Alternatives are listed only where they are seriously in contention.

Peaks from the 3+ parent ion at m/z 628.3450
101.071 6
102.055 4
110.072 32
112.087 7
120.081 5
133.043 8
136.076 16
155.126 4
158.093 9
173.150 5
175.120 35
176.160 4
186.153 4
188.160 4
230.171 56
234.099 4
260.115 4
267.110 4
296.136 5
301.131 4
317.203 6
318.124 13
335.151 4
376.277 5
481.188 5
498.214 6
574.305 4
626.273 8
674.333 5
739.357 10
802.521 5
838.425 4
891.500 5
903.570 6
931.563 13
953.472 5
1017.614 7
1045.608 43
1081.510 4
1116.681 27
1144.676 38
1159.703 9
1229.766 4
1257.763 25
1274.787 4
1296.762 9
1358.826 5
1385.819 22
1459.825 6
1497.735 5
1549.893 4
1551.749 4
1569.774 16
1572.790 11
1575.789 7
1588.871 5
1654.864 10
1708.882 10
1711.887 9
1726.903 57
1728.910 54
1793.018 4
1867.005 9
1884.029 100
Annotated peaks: cleaved tag 230.171; b5 1045.608; b6 1144.676; y1 175.120; a6 1116.681; b7 1257.763; b8 1385.819; Imm-Y 136.076; b4 931.563; y2-NH3 318.124; y5 739.357; y1-NH3 158.093; y4 626.273; Imm-C(cam) 133.043; Imm-R-NH3 112.087; a5 1017.614; Imm-Q 101.071; y3 498.214; b1 317.203; a4 903.570; y3-NH3 481.188; b3 802.521; a7 1229.766; y8 1081.510; y2 335.151; Imm-E 102.055; y6 838.425
Top hit: (tmt)-SQK(tmt)ENVLQYC(cam)R (prob. 0.99)
Modified residues: a TMT 6/10/11-plex tag on the N-terminus, a TMT 6/10/11-plex tag on K3 and carbamidomethylation on C10; Monoisotopic mass: 1882.0137 Da; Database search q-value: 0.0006; Protein match: Proliferation marker protein Ki-67 (MKI67, P46013); Species: Homo sapiens

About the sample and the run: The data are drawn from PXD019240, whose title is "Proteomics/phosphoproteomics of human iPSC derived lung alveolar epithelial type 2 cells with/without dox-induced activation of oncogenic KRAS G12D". The sample was sourced from Homo sapiens. Sample conditions: strain: iPSC line with NKX2-1 GFP and SFTPC tdTomato reporters; material: iPSC-derived alveolar epithelial type 2 cells; genotype: doxycycline-inducible KRAS G12D in AAVS1; extract: whole proteome; tmt mix: doxycycline vs vehicle. Digestion of the proteins employed trypsin. Instrument used: Q Exactive HF-X. The peak lists were processed by MaxQuant, which moves fragments of known charge to their 1+ m/z.